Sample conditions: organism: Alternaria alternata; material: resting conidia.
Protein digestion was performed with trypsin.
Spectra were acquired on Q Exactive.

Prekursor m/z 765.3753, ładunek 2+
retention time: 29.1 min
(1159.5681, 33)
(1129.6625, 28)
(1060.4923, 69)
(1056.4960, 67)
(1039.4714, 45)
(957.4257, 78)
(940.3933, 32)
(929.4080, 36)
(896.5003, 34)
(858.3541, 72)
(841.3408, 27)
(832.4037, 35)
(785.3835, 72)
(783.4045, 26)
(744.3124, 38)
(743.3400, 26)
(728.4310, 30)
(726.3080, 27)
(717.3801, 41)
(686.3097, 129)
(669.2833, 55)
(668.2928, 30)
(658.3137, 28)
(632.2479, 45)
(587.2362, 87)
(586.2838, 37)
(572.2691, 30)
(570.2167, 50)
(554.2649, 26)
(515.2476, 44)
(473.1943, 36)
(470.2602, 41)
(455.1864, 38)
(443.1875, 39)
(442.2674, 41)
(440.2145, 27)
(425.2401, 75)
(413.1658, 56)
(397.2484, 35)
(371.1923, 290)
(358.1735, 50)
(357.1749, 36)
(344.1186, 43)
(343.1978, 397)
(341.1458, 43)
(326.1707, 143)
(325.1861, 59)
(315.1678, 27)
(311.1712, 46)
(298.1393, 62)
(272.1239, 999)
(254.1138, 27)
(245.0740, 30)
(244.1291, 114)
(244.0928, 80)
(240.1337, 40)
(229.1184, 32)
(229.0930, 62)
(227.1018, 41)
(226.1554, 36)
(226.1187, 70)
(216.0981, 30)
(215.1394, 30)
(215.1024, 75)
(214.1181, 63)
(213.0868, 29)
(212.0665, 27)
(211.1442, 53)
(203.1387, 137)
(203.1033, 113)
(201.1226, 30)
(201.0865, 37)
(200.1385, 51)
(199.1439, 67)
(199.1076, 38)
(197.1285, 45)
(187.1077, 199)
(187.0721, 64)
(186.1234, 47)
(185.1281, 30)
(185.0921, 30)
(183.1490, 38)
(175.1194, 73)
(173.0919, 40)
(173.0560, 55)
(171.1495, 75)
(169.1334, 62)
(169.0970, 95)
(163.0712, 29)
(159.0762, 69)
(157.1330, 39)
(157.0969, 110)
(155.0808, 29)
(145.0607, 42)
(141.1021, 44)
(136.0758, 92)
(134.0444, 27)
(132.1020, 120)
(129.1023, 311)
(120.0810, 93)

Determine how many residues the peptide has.
15 residues.

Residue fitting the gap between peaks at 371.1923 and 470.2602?
Taking the difference yields 99.0679, in agreement with valine (V), residue mass 99.0684.

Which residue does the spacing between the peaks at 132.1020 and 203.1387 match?
Peak-to-peak difference 71.0367; matches alanine (A), residue mass 71.0371.

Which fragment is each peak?
132.10 y1 +L; 203.14 y2 +A; 717.38 y7; 832.40 y8 +D; 1060.49 y10 +NN; 1159.57 y11 +V; 157.10 b2 +VG; 272.12 b3 +D; 371.19 b4 +V; 470.26 b5 +V; 1056.50 b10; 185.13 y2-H2O; 357.17 y4-H2O; 254.11 b3-H2O; 1039.47 b10-NH3; 129.10 a2; 244.13 a3; 343.20 a4; 442.27 a5; 244.09 internal GDA; 344.12 internal NND; 358.17 internal NDK; 443.19 internal VNND

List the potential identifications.
VGDVVNNDKDVGDAL 99%

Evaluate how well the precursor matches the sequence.
Error -0.6 ppm vs. calculated m/z 765.3757.